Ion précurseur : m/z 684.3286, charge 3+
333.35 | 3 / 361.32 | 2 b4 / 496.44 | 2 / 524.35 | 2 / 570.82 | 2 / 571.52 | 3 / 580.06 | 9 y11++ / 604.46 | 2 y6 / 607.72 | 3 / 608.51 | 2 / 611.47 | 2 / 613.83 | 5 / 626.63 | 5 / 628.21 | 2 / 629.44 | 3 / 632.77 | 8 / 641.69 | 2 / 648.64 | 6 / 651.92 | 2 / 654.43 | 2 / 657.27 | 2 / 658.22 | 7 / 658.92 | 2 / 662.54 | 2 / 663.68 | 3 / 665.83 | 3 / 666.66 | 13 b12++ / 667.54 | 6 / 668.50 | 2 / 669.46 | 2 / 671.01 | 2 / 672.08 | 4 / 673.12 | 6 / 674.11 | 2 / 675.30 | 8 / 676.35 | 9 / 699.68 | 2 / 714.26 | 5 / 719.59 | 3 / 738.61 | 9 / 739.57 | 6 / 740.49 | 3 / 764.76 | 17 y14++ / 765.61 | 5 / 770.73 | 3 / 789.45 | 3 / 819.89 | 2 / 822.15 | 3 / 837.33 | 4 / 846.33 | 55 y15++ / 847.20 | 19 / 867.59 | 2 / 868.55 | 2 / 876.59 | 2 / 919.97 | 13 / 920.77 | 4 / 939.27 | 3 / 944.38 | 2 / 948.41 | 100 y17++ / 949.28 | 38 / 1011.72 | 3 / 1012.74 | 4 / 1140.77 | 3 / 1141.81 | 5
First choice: GVGFYTMHPGWVDTEGVAK (secure)
Calculated monoisotopic mass: 2049.9618 Da
Mass error: +1.0 ppm
Intensity explained: 43%
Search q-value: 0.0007
Residues the ladder does not order: G1-V2, G3-F4, T6-H8, P9-V12, T14-K19

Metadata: The sample was sourced from Selaginella moellendorffii. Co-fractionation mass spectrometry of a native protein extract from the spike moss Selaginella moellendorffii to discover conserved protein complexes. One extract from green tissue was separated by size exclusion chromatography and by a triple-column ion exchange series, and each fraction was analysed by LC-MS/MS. Experimental condition: run type: fraction series; material: green tissue; extract: native protein extract, size exclusion chromatography; fraction: SEC fraction 20. The proteins had been digested by trypsin. The instrument in this experiment was Orbitrap Fusion Lumos. Fragment tolerance: 0.5 m/z.